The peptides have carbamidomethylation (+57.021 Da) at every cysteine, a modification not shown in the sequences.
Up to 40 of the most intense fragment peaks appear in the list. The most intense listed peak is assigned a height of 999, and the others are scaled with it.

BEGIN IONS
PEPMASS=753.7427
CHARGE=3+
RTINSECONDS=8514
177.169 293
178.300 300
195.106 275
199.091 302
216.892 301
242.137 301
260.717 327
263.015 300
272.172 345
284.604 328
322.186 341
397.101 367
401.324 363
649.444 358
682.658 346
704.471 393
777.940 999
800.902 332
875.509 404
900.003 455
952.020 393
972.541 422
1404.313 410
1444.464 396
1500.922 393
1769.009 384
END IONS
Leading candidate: ESVFLEPPRITDLFVNVQR
Est. probability: 60%
Other candidates: something else, probability 40%
Annotation: 875.509 [y(7)], 777.940 [y(13)(2+)], 972.541 [y(16)(2+)]

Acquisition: organism=Sparus aurata. Recorded for this sample: material: liver; trial: net handling; time: 45 days. Protein cleavage by trypsin. The peptides were measured on Q Exactive.